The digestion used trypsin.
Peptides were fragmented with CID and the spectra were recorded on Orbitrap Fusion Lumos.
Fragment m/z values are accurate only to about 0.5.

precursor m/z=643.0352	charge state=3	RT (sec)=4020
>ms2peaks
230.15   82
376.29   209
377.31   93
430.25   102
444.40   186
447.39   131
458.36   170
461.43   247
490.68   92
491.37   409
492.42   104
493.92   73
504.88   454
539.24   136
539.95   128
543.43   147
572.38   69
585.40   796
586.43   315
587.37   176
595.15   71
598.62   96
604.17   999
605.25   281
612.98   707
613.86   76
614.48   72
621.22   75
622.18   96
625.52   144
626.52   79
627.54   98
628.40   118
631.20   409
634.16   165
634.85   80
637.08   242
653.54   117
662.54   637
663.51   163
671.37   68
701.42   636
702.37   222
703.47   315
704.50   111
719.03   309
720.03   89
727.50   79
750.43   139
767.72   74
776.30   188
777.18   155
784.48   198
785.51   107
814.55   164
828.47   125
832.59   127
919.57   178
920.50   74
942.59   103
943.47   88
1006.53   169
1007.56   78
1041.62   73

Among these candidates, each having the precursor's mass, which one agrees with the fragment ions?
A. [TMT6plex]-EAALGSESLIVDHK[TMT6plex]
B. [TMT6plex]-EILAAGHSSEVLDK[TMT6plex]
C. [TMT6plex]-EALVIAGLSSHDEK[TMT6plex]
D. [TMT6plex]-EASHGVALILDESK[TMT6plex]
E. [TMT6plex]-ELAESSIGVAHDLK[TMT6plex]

Choose B, [TMT6plex]-EILAAGHSSEVLDK[TMT6plex]. The b and y ion matches total 9 for A, 18 for B, 7 for C, 5 for D and 8 for E.

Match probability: 0.99
Assignments: y1 at 376.29; a2 at 444.40; b7++ at 461.43; y2 at 491.37; y2 isotope at 492.42; b8++ at 504.88; y8++ at 572.38; b3 at 585.40; b3 isotope at 586.43; b10++ at 612.98; y10-H2O++ at 627.54; a4 at 628.40; b11-H2O++ at 653.54; b11++ at 662.54; y4 at 703.47; y4 isotope at 704.50; b12++ at 719.03; b5 at 727.50; b6 at 784.48; b6 isotope at 785.51; y5 at 832.59; y6 at 919.57; y6 isotope at 920.50; y7 at 1006.53; y7 isotope at 1007.56